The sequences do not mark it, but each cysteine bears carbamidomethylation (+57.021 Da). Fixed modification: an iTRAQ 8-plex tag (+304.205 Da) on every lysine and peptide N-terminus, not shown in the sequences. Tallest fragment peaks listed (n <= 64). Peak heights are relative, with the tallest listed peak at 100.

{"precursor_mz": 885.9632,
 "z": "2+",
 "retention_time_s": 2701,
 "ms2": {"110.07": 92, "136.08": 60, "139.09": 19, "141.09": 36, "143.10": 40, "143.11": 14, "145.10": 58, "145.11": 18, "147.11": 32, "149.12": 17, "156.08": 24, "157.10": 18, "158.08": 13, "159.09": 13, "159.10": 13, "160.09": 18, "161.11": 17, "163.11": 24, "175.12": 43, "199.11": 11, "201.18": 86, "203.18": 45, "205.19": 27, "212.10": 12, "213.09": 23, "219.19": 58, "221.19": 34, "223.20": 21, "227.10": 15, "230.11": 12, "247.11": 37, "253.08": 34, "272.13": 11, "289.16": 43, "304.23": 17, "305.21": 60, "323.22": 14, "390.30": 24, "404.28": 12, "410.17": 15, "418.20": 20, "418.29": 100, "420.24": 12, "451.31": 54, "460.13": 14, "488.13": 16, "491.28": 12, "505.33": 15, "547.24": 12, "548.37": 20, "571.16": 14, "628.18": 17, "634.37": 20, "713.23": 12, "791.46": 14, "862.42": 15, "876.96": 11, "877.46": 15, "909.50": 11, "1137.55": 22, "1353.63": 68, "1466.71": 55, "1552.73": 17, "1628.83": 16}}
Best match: ISEFQTTIEENR 99%
Modified residues: only the fixed ones | Chemical formula: C69[13C]7H123N20[15N]O27 | Share of listed intensity explained: 24% | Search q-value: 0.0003 | Protein: Putative centromere protein F-like (C7M84_008838, A0A3R7MYG8) | Protein positions: 872-883 | Species: Penaeus vannamei | Neutral mass: 1769.912 Da
Marked peaks:
418.29: b1
1353.63: y11
175.12: y1
289.16: y2
390.30: a1
1137.55: y9
418.20: y3
634.37: b3
862.42: y7
505.33: b2
877.46: parent-NH3++
547.24: y4
909.50: b5
876.96: parent-H2O++
272.13: y2-NH3

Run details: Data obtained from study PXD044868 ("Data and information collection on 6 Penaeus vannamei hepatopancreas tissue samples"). Organism(s): Penaeus vannamei. Peptides were produced with trypsin as the protease. Instrument = Q Exactive HF.